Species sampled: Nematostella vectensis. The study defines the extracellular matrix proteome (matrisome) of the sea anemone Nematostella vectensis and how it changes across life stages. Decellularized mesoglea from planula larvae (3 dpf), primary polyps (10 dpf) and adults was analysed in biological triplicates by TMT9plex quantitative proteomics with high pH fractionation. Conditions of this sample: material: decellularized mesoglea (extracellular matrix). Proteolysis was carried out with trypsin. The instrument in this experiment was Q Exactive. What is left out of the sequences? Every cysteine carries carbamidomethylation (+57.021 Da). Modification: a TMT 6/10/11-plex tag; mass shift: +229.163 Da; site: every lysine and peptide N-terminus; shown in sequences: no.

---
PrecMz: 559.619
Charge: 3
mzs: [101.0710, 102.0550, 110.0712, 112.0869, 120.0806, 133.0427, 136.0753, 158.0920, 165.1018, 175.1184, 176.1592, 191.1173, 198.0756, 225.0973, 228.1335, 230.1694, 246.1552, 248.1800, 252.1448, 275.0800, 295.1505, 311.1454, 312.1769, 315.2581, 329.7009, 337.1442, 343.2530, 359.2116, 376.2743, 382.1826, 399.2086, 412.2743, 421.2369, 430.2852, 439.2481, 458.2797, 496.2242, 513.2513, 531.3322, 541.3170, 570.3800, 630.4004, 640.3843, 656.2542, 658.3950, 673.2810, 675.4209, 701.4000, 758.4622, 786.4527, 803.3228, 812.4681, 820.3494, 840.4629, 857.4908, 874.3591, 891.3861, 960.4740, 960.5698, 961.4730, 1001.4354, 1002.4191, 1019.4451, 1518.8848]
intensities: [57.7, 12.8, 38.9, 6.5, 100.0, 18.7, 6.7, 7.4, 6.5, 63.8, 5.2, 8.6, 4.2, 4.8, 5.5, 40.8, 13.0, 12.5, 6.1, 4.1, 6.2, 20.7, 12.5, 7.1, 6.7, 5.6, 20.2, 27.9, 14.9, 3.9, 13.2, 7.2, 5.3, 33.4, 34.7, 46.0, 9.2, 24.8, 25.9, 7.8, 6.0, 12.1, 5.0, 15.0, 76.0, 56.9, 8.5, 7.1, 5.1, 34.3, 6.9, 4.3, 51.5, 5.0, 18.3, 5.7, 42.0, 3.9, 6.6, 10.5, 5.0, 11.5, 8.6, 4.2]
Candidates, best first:
1. ISEVQAFCNSHR (near certain, 99%)
Formula: C68[13C]4H114N21[15N]O22S | Explained intensity: 77% | Backbone bonds with an ion: 10 of 11 | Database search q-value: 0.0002 | Protein: CAP N-terminal domain-containing protein (NEMVEDRAFT_v1g241879, A7S004) | Protein positions: 141-152 | Protein's organism: Nematostella vectensis | Precursor neutral mass: 1675.835 Da | Residues whose order the peaks leave open: E3-V4
Interpreted peaks:
175.1184 → y1+
312.1769 → y2+
399.2086 → y3+
513.2513 → y4+
673.2810 → y5+
337.1442 → y5++
820.3494 → y6+
891.3861 → y7+
1019.4451 → y8+
343.2530 → b1+
430.2852 → b2+
658.3950 → b4+
786.4527 → b5+
857.4908 → b6+
158.0920 → y1-NH3+
295.1505 → y2-NH3+
382.1826 → y3-NH3+
496.2242 → y4-NH3+
656.2542 → y5-NH3+
803.3228 → y6-NH3+
874.3591 → y7-NH3+
1001.4354 → y8-H2O+
1002.4191 → y8-NH3+
412.2743 → b2-H2O+
541.3170 → b3-H2O+
640.3843 → b4-H2O+
840.4629 → b6-NH3+
315.2581 → a1+
531.3322 → a3+
630.4004 → a4+
758.4622 → a5+
225.0973 → internal SH
228.1335 → internal VQ
275.0800 → internal CN
101.0710 → immonium Q
102.0550 → immonium E
110.0712 → immonium H
112.0869 → immonium R-NH3
120.0806 → immonium F
133.0427 → immonium C(cam)
230.1694 → whole tag